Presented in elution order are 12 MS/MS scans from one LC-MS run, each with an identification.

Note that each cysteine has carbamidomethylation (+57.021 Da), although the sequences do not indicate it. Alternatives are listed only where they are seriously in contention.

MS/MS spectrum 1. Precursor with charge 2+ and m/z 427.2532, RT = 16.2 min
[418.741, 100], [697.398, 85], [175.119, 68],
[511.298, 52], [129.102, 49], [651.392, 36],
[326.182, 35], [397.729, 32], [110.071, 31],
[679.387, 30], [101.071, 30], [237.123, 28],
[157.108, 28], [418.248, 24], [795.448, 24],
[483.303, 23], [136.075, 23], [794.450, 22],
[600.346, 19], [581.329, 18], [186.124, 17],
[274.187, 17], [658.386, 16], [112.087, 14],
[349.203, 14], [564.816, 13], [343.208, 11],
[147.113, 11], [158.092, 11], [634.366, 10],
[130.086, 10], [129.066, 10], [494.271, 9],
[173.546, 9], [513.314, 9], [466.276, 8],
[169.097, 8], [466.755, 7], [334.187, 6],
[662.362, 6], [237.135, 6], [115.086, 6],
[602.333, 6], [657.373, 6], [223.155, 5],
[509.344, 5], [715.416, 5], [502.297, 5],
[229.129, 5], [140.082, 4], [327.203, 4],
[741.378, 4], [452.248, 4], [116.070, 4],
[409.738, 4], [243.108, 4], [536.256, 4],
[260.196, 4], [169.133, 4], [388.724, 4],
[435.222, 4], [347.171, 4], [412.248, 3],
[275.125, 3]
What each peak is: 112.087: imm R-NH3; 129.102: a2; 157.108: y1-H2O; 158.092: y1-NH3; 175.119: y1; 229.129: y2-NH3; 349.203: y6^2; 418.248: parent-H2O^2; 418.741: parent-NH3^2; 452.248: b5; 600.346: y5; 662.362: b7-NH3; 679.387: b7; 697.398: y6
First choice: GVPTPRAR - 85%; else something unlisted - 15%
PTMs: none; Molecular formula: C36H64N14O10; Bond coverage: 4 of 7; Precursor neutral mass: 852.492 Da; Residues whose order the peaks leave open: G1-V2, T4-P5, R6-A7

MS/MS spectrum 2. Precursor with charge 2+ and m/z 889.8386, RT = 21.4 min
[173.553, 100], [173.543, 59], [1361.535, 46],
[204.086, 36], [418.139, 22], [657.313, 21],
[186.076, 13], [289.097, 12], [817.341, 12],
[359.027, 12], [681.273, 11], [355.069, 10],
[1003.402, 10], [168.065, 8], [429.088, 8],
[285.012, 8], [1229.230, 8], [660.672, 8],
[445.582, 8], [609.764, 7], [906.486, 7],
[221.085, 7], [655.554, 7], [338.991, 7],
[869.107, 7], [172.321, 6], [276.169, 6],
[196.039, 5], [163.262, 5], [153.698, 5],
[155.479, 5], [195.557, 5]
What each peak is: 289.097: b2; 418.139: b3; 657.313: y5; 681.273: y11^2; 817.341: y6; 1003.402: y8; 1361.535: y11
First choice: CQEPCTGECPPCQR - 90%
PTMs: only the fixed ones; Molecular formula: C67H107N23O26S4; Bond coverage: 5 of 13; Precursor neutral mass: 1777.663 Da; Residues whose order the peaks leave open: C1-Q2, P4-T6, G7-E8, P10-R14

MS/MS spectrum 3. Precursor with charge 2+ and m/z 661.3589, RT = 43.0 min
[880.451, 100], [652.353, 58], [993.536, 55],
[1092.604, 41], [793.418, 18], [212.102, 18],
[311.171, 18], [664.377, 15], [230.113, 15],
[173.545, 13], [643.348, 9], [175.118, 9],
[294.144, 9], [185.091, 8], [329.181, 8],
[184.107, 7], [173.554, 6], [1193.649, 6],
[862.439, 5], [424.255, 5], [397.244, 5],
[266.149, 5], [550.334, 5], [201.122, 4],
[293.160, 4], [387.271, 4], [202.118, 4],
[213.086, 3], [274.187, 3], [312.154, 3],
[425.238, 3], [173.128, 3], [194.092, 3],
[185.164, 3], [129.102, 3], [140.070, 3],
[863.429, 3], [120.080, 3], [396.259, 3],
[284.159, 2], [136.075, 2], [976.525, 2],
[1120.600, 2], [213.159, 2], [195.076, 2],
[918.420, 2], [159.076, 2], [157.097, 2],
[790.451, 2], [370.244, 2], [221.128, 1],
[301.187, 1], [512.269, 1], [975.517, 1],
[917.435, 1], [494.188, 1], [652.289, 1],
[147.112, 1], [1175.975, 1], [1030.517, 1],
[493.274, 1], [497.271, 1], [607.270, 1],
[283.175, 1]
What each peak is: 136.075: imm Y; 173.128: internal-TV-CO; 175.118: y1; 185.164: internal-VI-CO; 201.122: internal-TV; 202.118: a2; 212.102: b2-H2O; 213.086: b2-NH3; 213.159: internal-VI; 230.113: b2; 274.187: y2; 301.187: a3; 311.171: b3-H2O; 312.154: b3-NH3; 329.181: b3; 370.244: y3-NH3; 387.271: y3; 424.255: b4-H2O; 425.238: b4-NH3; 494.188: internal-SENY; 497.271: y8^2; 512.269: b5-NH3; 550.334: y4; 652.353: parent-H2O^2; 664.377: y5; 793.418: y6; 862.439: y7-H2O; 863.429: y7-NH3; 880.451: y7; 917.435: b8-H2O; 918.420: b8-NH3; 975.517: y8-H2O; 993.536: y8; 1030.517: b9-H2O; 1092.604: y9; 1193.649: y10
First choice: QTVISENYLVR - 99%
PTMs: none; Molecular formula: C58H96N16O19; Bond coverage: 10 of 10; Precursor neutral mass: 1320.703 Da; Residues whose order the peaks leave open: none

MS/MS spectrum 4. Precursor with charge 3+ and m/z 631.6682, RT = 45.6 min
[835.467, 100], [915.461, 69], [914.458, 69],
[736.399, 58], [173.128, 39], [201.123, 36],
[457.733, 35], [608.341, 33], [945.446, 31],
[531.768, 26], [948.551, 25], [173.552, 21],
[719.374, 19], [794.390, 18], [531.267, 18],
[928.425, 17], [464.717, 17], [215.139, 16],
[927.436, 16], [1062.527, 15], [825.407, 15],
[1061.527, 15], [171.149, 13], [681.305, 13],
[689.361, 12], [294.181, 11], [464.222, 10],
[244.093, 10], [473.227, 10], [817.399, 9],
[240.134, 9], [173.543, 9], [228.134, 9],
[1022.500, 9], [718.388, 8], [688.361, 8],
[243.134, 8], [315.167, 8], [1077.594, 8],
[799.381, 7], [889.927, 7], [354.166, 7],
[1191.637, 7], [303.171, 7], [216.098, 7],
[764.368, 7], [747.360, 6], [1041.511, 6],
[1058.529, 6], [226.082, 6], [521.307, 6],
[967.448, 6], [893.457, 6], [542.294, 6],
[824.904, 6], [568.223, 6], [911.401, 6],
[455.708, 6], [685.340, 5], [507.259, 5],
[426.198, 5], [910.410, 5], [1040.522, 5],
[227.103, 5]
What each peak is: 215.139: internal-EI-CO; 216.098: internal-QS; 226.082: internal-NE-H2O; 228.134: internal-VQ; 240.134: b2-NH3; 243.134: internal-EI; 244.093: internal-NE; 294.181: y2; 315.167: internal-VQS; 464.222: b8-H2O^2; 464.717: b8-NH3^2; 473.227: b8^2; 521.307: y4; 608.341: y5; 685.340: b6-NH3; 718.388: y6-H2O; 719.374: y6-NH3; 736.399: y6; 799.381: b7-NH3; 835.467: y7; 927.436: b8-H2O; 928.425: b8-NH3; 945.446: b8; 948.551: y8; 1040.522: b9-H2O; 1041.511: b9-NH3; 1058.529: b9; 1077.594: y9; 1191.637: y10
First choice: QKVQSMNEIVQSNLFK - 99%
PTMs: none; Molecular formula: C82H137N23O26S; Bond coverage: 8 of 15; Precursor neutral mass: 1891.983 Da; Residues whose order the peaks leave open: Q1-M6, N13-L14, F15-K16

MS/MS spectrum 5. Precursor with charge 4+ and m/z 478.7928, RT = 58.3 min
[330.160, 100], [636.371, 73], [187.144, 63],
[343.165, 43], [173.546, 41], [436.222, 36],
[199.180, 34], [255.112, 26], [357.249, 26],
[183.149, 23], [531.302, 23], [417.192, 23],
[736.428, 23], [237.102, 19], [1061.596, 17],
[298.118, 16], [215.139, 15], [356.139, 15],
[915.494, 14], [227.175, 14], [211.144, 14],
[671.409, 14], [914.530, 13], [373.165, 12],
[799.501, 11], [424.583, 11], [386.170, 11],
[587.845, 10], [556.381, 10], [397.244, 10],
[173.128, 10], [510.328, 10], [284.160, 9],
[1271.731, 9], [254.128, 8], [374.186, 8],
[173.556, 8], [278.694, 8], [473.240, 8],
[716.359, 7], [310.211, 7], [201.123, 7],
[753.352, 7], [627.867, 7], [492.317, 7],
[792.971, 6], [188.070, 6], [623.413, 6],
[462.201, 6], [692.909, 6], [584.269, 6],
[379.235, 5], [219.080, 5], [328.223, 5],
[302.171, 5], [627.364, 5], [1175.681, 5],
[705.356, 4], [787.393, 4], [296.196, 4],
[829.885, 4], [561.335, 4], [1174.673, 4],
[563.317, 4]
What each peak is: 199.180: a2; 227.175: b2; 278.694: y5^2; 284.160: internal-TLS-H2O; 302.171: internal-TLS; 310.211: b3-H2O; 328.223: b3; 357.249: y3; 424.583: y11^3; 473.240: internal-PLFD; 510.328: b5-H2O; 531.302: y9^2; 556.381: y5; 587.845: y10^2; 623.413: b6-H2O; 627.364: y11-H2O^2; 627.867: y11-H2O^2 13C; 636.371: y11^2; 671.409: y6; 692.909: y12^2; 716.359: internal-PLFDKD; 736.428: y13^2; 792.971: y14^2; 799.501: y7; 914.530: y8; 1061.596: y9; 1174.673: y10; 1175.681: y10 13C; 1271.731: y11
First choice: LLTLSLPLFDKDAKPLK - 99%
PTMs: none; Molecular formula: C91H154N20O24; Bond coverage: 12 of 16; Precursor neutral mass: 1911.142 Da; Residues whose order the peaks leave open: A13-K14, P15-K17

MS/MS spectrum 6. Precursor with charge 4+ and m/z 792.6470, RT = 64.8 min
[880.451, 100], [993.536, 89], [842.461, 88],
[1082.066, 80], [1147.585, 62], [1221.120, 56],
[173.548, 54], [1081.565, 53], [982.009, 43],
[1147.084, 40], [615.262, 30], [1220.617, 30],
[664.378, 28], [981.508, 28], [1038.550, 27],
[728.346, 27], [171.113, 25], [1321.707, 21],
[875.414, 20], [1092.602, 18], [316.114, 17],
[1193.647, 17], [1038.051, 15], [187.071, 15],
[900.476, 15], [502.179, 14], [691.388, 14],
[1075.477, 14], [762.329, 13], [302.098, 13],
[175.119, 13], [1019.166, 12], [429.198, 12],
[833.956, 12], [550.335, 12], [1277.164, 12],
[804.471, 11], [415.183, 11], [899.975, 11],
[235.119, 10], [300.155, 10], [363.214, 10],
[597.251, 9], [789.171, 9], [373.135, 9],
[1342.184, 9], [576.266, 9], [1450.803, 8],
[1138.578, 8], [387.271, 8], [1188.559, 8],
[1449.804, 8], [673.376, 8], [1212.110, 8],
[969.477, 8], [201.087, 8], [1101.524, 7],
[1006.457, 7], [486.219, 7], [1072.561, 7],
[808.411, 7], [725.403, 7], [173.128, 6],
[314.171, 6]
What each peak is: 171.113: b2; 175.119: y1; 187.071: internal-GE; 201.087: internal-AE; 235.119: internal-PH; 300.155: b3; 302.098: internal-GED; 314.171: internal-AEL; 316.114: internal-EDA; 363.214: internal-PHK; 373.135: internal-GEDA; 387.271: y3; 415.183: b4; 429.198: internal-DAEL; 486.219: b5; 550.335: y4; 597.251: b6-H2O; 615.262: b6; 664.378: y5; 691.388: internal-PHKQTV; 725.403: y12^2; 728.346: b7; 833.956: y14-NH3^2; 842.461: y14^2; 875.414: b8; 880.451: y7; 899.975: y15^2; 900.476: y15^2 13C; 981.508: y16^2; 982.009: y16^2 13C; 993.536: y8; 1006.457: b9; 1038.051: y17^2; 1038.550: y17^2 13C; 1072.561: y18-H2O^2; 1075.477: b10-H2O; 1081.565: y18^2; 1082.066: y18^2 13C; 1092.602: y9; 1138.578: y19-NH3^2; 1147.084: y19^2; 1147.585: y19^2 13C; 1188.559: b11-H2O; 1193.647: y10; 1212.110: y20-NH3^2; 1220.617: y20^2; 1221.120: y20^2 13C; 1277.164: y21^2; 1321.707: y11; 1449.804: y12; 1450.803: y12 13C
First choice: IGEDAELFMSLYDPHKQTVISENYLVR - 99%
PTMs: none; Molecular formula: C142H219N35O45S; Bond coverage: 22 of 26; Precursor neutral mass: 3166.559 Da; Residues whose order the peaks leave open: I1-G2, P14-H15, S21-E22, L25-V26

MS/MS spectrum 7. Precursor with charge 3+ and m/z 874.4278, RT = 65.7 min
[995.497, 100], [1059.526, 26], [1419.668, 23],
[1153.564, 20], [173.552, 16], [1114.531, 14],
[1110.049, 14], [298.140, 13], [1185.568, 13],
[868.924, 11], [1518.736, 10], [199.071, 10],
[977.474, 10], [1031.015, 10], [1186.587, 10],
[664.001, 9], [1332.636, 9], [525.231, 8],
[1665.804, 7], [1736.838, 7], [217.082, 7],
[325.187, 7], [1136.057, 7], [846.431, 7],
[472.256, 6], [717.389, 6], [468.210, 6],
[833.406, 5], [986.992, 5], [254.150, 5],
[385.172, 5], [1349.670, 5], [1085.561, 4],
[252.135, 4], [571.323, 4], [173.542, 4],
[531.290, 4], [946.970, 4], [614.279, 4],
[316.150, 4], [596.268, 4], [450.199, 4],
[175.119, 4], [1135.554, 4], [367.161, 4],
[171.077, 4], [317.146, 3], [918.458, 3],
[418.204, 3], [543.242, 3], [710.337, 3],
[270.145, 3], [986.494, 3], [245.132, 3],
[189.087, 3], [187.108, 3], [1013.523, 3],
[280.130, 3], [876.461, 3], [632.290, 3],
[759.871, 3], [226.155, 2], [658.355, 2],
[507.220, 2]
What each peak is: 175.119: y1; 187.108: internal-SV; 189.087: a2; 199.071: b2-H2O; 217.082: b2; 254.150: internal-PGV; 298.140: b3-H2O; 316.150: b3; 317.146: internal-STGA; 325.187: internal-APGV; 385.172: b4-H2O; 418.204: y3; 472.256: internal-PGVAF; 531.290: y4; 543.242: b6-H2O; 571.323: internal-PGVAFV; 614.279: b7-H2O; 632.290: b7; 710.337: y12^2; 717.389: y6; 759.871: y13^2; 833.406: y14^2; 846.431: y7; 868.924: y15^2; 918.458: y16^2; 946.970: y17^2; 977.474: y8; 986.494: y18-H2O^2; 986.992: y18-H2O^2 13C; 995.497: y18^2; 1031.015: y19^2; 1059.526: y20^2; 1110.049: y21^2; 1114.531: y9; 1153.564: y22^2; 1185.568: y10; 1332.636: y11; 1419.668: y12; 1518.736: y13; 1665.804: y14; 1736.838: y15
First choice: ESVSTGAPGVAFVSFAHMESVLNER - 99%
PTMs: none; Molecular formula: C114H177N31O38S; Bond coverage: 21 of 24; Precursor neutral mass: 2620.262 Da; Residues whose order the peaks leave open: E1-S2, S20-V21, N23-E24

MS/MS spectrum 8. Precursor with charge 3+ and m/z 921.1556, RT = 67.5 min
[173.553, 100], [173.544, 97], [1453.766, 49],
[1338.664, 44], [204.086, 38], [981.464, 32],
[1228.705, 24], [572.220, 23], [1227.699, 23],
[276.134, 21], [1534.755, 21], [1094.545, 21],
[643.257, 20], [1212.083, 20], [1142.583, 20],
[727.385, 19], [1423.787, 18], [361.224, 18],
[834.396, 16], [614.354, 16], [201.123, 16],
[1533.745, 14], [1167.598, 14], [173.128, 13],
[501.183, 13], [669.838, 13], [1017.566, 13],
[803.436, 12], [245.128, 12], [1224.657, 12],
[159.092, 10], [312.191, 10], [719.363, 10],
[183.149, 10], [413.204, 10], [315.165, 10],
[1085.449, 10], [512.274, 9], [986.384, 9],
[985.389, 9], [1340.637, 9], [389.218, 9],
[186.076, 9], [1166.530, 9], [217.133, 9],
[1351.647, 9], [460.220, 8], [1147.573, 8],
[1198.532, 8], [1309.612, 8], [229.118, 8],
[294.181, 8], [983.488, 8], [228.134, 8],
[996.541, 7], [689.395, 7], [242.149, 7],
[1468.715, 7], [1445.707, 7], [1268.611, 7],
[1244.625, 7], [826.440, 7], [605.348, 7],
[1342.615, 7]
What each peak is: 173.128: a2; 201.123: b2; 315.165: b3; 669.838: y11^2; 719.363: y6; 826.440: b8; 834.396: y7; 981.464: y8; 1094.545: y9; 1167.598: y20^2; 1338.664: y11; 1423.787: b13
First choice: SINLGLNNLNKLEPFIFDDQTSLR - 90%
PTMs: none; Molecular formula: C123H197N33O39; Bond coverage: 9 of 23; Precursor neutral mass: 2760.445 Da; Residues whose order the peaks leave open: S1-I2, G5-N8, L9-E13, P14-F15, D19-R24

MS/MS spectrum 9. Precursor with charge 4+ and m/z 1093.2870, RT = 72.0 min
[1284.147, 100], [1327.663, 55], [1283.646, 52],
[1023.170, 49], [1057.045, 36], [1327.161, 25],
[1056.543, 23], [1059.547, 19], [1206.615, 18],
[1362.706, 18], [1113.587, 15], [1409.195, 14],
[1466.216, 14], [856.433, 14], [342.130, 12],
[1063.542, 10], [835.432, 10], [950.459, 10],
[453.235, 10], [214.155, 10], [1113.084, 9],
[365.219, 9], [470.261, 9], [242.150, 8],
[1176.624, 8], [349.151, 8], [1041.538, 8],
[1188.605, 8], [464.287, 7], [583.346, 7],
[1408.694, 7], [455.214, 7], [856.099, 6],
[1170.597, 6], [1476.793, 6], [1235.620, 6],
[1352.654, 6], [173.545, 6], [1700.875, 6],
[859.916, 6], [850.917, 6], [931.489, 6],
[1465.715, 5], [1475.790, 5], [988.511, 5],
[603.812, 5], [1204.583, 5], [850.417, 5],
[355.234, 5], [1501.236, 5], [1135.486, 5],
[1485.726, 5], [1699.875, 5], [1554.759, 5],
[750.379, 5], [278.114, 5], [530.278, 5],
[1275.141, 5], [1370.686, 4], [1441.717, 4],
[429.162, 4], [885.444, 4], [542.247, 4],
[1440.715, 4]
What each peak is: 214.155: a2; 242.150: b2; 278.114: internal-NY; 342.130: internal-PED; 349.151: internal-YAN; 355.234: b3; 365.219: y3; 429.162: internal-SPED; 453.235: b4-NH3; 455.214: internal-PEDL; 464.287: y4; 470.261: b4; 583.346: b5; 835.432: y7; 856.099: y22^3; 856.433: y22^3 13C; 931.489: b9; 950.459: y8; 988.511: b10; 1041.538: b11-H2O; 1056.543: y18^2; 1057.045: y18^2 13C; 1059.547: b11; 1063.542: y9; 1113.084: y19^2; 1113.587: y19^2 13C; 1170.597: y20^2; 1176.624: y10; 1188.605: b12-H2O; 1206.615: b12; 1275.141: y22-NH3^2; 1283.646: y22^2; 1284.147: y22^2 13C; 1327.161: y23^2; 1327.663: y23^2 13C; 1352.654: b13-NH3; 1362.706: y11; 1408.694: y24^2; 1409.195: y24^2 13C; 1440.715: b14; 1441.717: b14 13C; 1465.715: y25^2; 1466.216: y25^2 13C; 1475.790: y12; 1476.793: y12 13C; 1501.236: y26^2; 1554.759: b15; 1699.875: y14; 1700.875: y14 13C
First choice: QILDLGSGFGAFYANYSPEDLPSLDSHIWLLDQQDVAFK - 99%
PTMs: none; Molecular formula: C202H293N47O62; Bond coverage: 25 of 38; Precursor neutral mass: 4369.119 Da; Residues whose order the peaks leave open: Q1-I2, G6-F9, P18-E19, P22-D25, S26-H27, Q33-D35, A37-K39

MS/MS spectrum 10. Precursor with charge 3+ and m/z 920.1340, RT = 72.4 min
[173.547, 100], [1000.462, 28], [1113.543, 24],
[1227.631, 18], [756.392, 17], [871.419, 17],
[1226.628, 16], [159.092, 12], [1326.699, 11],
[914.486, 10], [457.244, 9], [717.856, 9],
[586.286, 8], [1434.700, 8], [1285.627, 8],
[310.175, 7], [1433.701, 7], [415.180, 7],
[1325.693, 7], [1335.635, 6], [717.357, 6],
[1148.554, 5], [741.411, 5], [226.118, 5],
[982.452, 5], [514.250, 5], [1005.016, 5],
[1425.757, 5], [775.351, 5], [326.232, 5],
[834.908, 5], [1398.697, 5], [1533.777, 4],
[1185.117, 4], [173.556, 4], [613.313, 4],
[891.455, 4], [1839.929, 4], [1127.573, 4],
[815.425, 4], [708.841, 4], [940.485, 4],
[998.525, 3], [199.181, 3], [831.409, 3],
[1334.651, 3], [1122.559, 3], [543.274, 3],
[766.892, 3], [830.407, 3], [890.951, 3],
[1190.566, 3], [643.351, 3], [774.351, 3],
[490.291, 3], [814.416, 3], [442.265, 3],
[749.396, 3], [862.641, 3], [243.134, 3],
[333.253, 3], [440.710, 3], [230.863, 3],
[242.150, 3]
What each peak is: 159.092: imm W; 226.118: b3-H2O; 243.134: internal-LE; 310.175: y2; 415.180: internal-PMW; 457.244: y3; 514.250: internal-PMWV; 543.274: internal-WKPM; 586.286: y4; 613.313: internal-PMWVV; 708.841: b12-NH3^2; 717.357: b12^2; 717.856: b12^2 13C; 756.392: y6; 766.892: b13^2; 774.351: b7-H2O; 871.419: y7; 982.452: y8-H2O; 1000.462: y8; 1113.543: y9; 1127.573: y18^2; 1148.554: b10; 1226.628: y10; 1227.631: y10 13C; 1325.693: y11; 1433.701: b12; 1434.700: b12 13C
First choice: GSVFNTWKPMWVVLLEDGIEFYK - 99%
PTMs: none; Molecular formula: C133H192N28O34S; Bond coverage: 11 of 22; Precursor neutral mass: 2757.380 Da; Residues whose order the peaks leave open: G1-N5, T6-M10, W11-V12, G18-I19, Y22-K23

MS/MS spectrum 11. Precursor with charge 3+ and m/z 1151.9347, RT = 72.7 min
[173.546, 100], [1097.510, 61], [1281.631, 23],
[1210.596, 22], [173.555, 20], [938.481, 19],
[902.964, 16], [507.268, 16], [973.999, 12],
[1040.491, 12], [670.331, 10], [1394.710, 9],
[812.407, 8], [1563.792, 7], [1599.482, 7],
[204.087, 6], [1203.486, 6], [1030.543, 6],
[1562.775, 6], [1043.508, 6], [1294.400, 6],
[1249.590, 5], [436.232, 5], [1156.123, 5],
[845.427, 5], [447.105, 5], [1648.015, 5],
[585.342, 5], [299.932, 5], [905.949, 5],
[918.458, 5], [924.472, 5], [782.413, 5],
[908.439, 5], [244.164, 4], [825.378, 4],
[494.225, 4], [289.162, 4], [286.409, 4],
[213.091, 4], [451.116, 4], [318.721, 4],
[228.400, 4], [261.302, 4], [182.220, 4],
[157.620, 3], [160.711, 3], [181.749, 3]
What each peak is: 289.162: y2; 436.232: y3; 507.268: y4; 585.342: b5; 670.331: y5; 812.407: y7; 845.427: b7; 902.964: b15^2; 938.481: b16^2; 973.999: b17^2; 1030.543: b18^2; 1040.491: y9; 1097.510: y10; 1210.596: y11; 1281.631: y12; 1394.710: y13
First choice: VLCLVEMSEKPYILEAALIALGNNAAYAFNR - 99%
PTMs: only the fixed ones; Molecular formula: C156H249N39O45S2; Bond coverage: 15 of 30; Precursor neutral mass: 3452.782 Da; Residues whose order the peaks leave open: V1-V5, E6-M7, S8-E15, N30-R31

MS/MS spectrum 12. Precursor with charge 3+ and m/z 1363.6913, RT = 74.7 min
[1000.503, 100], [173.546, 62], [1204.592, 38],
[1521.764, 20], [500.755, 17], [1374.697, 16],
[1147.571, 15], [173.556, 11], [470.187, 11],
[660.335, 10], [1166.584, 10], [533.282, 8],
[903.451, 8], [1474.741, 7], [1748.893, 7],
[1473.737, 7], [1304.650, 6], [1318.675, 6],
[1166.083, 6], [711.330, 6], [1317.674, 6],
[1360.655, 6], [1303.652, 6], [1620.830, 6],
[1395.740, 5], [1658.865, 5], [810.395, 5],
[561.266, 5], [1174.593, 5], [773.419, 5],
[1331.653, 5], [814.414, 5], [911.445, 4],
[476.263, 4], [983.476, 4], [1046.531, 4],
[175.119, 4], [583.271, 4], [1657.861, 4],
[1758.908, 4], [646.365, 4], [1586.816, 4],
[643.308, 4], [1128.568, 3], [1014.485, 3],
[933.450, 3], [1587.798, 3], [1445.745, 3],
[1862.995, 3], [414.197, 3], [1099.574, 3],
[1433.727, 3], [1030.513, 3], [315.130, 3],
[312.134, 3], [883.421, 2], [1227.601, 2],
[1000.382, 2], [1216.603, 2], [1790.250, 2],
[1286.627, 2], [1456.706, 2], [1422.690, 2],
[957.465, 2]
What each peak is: 175.119: y1; 315.130: internal-NEA; 414.197: internal-VNEA; 470.187: internal-PAEGD; 476.263: y4; 500.755: y9^2; 533.282: y5; 561.266: b5; 583.271: internal-PAEGDI; 643.308: b6-NH3; 646.365: y6; 660.335: b6; 773.419: b7; 903.451: y8; 933.450: b8; 983.476: y9-NH3; 1000.503: y9; 1046.531: b9; 1147.571: y10; 1166.083: y23^2; 1166.584: y23^2 13C; 1174.593: b10; 1204.592: y11; 1216.603: y24^2; 1317.674: y12; 1318.675: y12 13C; 1360.655: b12; 1374.697: y13; 1445.745: a13; 1456.706: b13-NH3; 1473.737: b13; 1474.741: b13 13C; 1521.764: y14; 1586.816: b14; 1620.830: y15; 1657.861: b15; 1658.865: b15 13C; 1748.893: y17; 1758.908: b16
First choice: FVNEAVLCLQEGILATPAEGDIGAVFGLGFPPCLGGPFR - 99%
PTMs: only the fixed ones; Molecular formula: C187H286N46O53S2; Bond coverage: 24 of 38; Precursor neutral mass: 4088.052 Da; Residues whose order the peaks leave open: F1-A5, E11-G12, P17-I22, G23-A24, P32-C33, G36-F38

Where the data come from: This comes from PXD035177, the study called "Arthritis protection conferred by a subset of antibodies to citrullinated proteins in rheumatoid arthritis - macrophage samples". Sample origin: Mus musculus. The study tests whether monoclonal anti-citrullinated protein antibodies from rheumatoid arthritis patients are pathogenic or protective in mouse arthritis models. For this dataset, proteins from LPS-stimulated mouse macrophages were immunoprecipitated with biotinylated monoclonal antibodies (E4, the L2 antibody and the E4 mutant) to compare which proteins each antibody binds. Conditions of this sample: material: macrophage protein extract; treatment: LPS stimulation overnight; dose: 500 ng/ml LPS; extract: immunoprecipitation with biotinylated monoclonal antibody. The peptides come from proteins digested with trypsin. Fragmentation by HCD; spectra measured on Orbitrap Fusion Lumos.